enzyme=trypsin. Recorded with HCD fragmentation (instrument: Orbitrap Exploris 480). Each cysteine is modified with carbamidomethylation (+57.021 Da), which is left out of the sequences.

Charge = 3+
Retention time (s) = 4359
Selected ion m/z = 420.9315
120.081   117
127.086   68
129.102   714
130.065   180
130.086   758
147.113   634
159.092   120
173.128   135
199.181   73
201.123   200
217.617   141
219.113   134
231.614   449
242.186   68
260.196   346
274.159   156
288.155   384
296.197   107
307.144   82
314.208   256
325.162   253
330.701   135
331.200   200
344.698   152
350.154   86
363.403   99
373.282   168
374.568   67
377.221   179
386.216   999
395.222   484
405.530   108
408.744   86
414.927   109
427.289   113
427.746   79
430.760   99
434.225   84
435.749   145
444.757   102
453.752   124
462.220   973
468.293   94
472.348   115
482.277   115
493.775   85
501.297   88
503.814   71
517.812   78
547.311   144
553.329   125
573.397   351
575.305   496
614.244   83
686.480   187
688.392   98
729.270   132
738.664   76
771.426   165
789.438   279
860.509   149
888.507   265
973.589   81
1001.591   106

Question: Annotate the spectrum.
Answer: {"y1 +K": 147.11, "y2 +L": 260.20, "y3 +L": 373.28, "y4 +V": 472.35, "y5 +T": 573.40, "y6 +L": 686.48, "b3 +[Gln->pyro-Glu]-QGR": 325.16, "b4 +H": 462.22, "b4²⁺": 231.61, "b5 +L": 575.31, "b5²⁺": 288.16, "b6 +L": 688.39, "b6²⁺": 344.70, "b7 +T": 789.44, "b7²⁺": 395.22, "b8 +V": 888.51, "b8²⁺": 444.76, "b9 +L": 1001.59, "b9²⁺": 501.30, "y1-H2O": 129.10, "y1-NH3": 130.09, "y2-H2O": 242.19, "b7-H2O": 771.43, "b7-H2O²⁺": 386.22, "b8-H2O²⁺": 435.75, "a4": 434.23, "a5": 547.31, "a8": 860.51, "a9": 973.59, "precursor-H2O³⁺": 414.93, "int(TV-CO)": 173.13, "int(TV)": 201.12, "int(LTV-H2O)": 296.20, "int(LTV)": 314.21, "int(LLTV)": 427.29}

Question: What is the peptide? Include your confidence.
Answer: [Gln->pyro-Glu]-QGRHLLTVLLK (99%)

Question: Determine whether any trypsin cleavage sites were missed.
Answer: Missed cleavage count: 1; located after R3.

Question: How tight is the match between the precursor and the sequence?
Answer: The m/z should be 420.9311 in theory, so the error is +1.0 ppm.